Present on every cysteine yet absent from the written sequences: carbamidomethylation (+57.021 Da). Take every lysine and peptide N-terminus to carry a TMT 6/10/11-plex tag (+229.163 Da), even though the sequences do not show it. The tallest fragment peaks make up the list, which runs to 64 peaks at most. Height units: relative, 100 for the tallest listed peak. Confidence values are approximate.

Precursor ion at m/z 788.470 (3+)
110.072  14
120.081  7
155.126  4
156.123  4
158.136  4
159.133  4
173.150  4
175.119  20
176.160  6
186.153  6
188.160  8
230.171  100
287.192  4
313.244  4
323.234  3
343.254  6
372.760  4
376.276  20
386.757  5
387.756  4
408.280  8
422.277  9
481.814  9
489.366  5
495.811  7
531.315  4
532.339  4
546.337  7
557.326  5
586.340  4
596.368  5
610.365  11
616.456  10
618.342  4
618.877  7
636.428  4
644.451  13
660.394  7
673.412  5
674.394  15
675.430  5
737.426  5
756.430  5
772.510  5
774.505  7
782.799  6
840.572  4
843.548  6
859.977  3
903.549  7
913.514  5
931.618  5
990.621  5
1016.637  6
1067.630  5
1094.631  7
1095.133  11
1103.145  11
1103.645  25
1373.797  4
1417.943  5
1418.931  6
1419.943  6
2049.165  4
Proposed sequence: GKQAFTQQIEELKR
How sure: 0.90
Modifications: only the fixed ones
Formula: C97[13C]12H182N25[15N]3O29
Calculated mass: 2362.3941 Da
Share of listed intensity explained: 50%
Peak labels:
120.08	immonium F
175.12	y1
230.17	intact tag
287.19	b1
323.23	y3(2+)
386.76	b3(2+)
387.76	y4(2+)
422.28	b4(2+)
495.81	b5(2+)
546.34	b6(2+)
610.37	b7(2+)
616.46	a2
644.45	b2
674.39	b8(2+)
772.51	b3
774.51	y4
782.80	p-NH3(3+)
843.55	b4
859.98	b11(2+)
903.55	y5
990.62	b5
1016.64	y6
1373.80	y9

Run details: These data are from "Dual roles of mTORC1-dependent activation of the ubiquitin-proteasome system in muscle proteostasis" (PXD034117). organism=Mus musculus. Experimental condition: material: skeletal muscle. The proteins underwent trypsin digestion. Instrument used: Q Exactive HF.